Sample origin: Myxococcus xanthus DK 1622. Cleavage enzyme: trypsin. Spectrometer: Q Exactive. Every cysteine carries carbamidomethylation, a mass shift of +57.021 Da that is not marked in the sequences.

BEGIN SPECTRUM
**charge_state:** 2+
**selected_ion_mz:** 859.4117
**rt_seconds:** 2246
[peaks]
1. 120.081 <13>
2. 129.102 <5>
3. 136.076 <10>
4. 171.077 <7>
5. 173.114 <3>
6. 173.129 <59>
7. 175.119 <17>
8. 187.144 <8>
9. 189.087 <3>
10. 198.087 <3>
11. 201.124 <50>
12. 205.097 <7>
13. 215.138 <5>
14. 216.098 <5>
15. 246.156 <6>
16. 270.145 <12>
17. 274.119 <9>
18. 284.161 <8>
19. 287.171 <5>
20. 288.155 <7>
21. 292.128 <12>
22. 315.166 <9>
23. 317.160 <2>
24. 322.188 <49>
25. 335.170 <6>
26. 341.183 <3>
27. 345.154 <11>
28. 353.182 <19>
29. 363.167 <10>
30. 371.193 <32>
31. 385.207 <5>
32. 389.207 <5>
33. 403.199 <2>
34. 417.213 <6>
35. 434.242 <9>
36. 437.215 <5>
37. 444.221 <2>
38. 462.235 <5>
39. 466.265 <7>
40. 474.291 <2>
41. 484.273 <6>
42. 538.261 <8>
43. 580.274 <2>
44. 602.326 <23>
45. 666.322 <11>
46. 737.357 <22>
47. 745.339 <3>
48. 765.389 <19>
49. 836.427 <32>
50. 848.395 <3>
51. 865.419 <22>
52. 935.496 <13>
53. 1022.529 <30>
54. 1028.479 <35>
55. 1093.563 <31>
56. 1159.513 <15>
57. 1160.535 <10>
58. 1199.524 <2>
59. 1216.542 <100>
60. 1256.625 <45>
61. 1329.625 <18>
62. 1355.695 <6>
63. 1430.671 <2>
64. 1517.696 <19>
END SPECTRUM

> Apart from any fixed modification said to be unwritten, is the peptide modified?
No, there is none to report.

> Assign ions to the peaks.
175.12 is y1 +R; 322.19 is y2 +F; 437.22 is y3 +D; 538.26 is y4 +T; 666.32 is y5 +Q; 737.36 is y6 +A; 865.42 is y7 +Q; 1028.48 is y8 +Y; 1159.51 is y9 +M; 1216.54 is y10 +G; 1329.63 is y11 +I; 1430.67 is y12 +T; 1517.70 is y13 +S; 201.12 is b2 +TV; 288.16 is b3 +S; 389.21 is b4 +T; 848.40 is y7-NH3; 1199.52 is y10-NH3; 270.15 is b3-H2O; 371.19 is b4-H2O; 484.27 is b5-H2O; 173.13 is a2; 171.08 is internal-ST-H2O; 187.14 is internal-TI-CO; 189.09 is internal-ST; 215.14 is internal-TI; 292.13 is internal-YQ; 363.17 is internal-YQA; 403.20 is internal-TIGM; 120.08 is immonium F; 136.08 is immonium Y

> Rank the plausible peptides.
TVSTIGMYQAQTDFR [99%]

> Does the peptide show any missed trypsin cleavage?
The peptide contains none.

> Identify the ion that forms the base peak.
The peak at m/z 1216.542 is y10: the last 10 residues (GMYQAQTDFR), charge 1+.